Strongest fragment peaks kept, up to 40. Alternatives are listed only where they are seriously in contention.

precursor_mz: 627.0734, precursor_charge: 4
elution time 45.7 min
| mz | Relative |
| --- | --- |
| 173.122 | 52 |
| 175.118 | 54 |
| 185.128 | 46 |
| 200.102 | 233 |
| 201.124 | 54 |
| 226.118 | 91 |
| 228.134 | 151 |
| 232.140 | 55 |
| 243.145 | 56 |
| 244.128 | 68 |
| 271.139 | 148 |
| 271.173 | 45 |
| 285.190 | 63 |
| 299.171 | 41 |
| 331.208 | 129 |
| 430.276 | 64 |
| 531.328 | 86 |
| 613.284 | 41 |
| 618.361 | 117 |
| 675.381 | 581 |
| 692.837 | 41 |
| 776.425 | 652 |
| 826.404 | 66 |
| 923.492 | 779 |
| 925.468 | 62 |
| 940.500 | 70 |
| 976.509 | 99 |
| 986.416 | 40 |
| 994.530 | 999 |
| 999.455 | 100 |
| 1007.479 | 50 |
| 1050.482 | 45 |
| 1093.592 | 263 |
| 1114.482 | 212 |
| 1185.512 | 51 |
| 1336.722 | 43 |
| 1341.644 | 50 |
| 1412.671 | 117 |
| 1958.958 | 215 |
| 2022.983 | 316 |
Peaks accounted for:
175.118: y1
185.128: AI internal
200.102: AGA internal
201.124: IS internal
228.134: b3
232.140: y2
244.128: DK internal
271.139: AGAA internal
299.171: b4
331.208: y3
430.276: y4
531.328: y5
618.361: y6
675.381: y7
776.425: y8
923.492: y9
976.509: y10-18
994.530: y10
1093.592: y11
1336.722: y13
1412.671: b14
2022.983: y19
Assignment: VAGAAISSHM[Oxidation]DIDKVAFTGSTVVGR [99%]
Monoisotopic mass: 2504.2693 Da
Mass error: -1.9 ppm
Share of listed intensity explained: 79%
Bond coverage: 15 of 24
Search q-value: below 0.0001
Protein's organism: Sordaria macrospora

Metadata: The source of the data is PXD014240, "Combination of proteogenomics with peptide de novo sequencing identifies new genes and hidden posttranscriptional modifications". The sample was prepared from Sordaria macrospora. enzyme=trypsin.